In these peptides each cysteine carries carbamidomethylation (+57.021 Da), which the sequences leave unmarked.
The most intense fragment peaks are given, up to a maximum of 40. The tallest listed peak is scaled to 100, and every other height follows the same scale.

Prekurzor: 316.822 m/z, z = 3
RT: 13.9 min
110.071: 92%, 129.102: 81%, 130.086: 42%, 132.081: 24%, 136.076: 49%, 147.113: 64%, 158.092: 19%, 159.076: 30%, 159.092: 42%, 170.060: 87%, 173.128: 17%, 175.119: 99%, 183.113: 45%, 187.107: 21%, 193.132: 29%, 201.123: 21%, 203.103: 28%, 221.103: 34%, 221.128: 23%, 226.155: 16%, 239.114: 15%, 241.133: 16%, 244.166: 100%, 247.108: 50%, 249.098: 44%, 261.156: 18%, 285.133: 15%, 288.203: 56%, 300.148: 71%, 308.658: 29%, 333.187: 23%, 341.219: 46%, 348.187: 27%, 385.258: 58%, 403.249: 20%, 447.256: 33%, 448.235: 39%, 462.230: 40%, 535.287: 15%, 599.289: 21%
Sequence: TTFHEASR (almost certain, 99%)
Modified residues: none; Monoisotopic mass: 947.4461 Da; Share of listed intensity explained: 25%; Backbone bonds with an ion: 5 of 7; Protein match: Endosome/lysosome-associated apoptosis and autophagy regulator 1 (ELAPOR1, Q6UXG2); Position in protein: 556-563; Protein's organism: Homo sapiens; Measured neutral mass: 947.444 Da; Order taken from the database: A6-S7
Marked peaks:
m/z 110.071: imm H
m/z 158.092: y(1)-NH3
m/z 175.119: y(1)
m/z 203.103: b(2)
m/z 300.148: y(5)++
m/z 333.187: y(3)
m/z 462.230: y(4)
m/z 599.289: y(5)

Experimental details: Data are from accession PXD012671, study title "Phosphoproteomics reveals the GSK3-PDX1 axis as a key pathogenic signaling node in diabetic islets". Species listed for the study: Homo sapiens and Mus musculus. Recorded for this sample: material: pancreatic islets. Peptides were generated by digestion with trypsin. Acquisition details: instrument Q Exactive, fragmentation HCD.